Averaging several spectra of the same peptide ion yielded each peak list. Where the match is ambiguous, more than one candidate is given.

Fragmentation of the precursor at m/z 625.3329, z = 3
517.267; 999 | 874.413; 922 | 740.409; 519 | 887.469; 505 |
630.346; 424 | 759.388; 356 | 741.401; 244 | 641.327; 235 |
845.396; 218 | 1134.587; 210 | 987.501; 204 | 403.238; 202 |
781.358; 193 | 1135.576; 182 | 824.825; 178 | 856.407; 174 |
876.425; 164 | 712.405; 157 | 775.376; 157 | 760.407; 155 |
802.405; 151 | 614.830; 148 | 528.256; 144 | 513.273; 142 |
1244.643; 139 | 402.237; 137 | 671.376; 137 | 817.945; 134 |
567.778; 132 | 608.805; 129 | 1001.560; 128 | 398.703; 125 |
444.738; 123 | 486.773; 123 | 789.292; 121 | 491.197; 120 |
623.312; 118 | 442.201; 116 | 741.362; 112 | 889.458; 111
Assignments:
y4: 402.24
y5: 517.27
y6: 630.35
y7: 759.39
y8: 874.41
y9: 987.50
y10: 1134.59
y10²⁺: 567.78
y14²⁺: 802.41
b5: 528.26
b6: 641.33
b7: 740.41
b8: 887.47
b11: 1244.64
y7-H2O: 741.40
y8-H2O: 856.41
y11-NH3²⁺: 608.81
b6-H2O: 623.31
a7: 712.41
internal APC[Carbamidomethyl]I: 442.20
y10 M+1: 1135.58
Suggested sequence: AKAPC[Carbamidomethyl]IVFIDEIDAVGR (high, 99%)
Mods: carbamidomethylation on C5
Monoisotopic mass: 1872.9768 Da
Backbone bonds with an ion: 10 of 16

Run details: Sampled organism(s): Zea mays. Fragmentation: CID.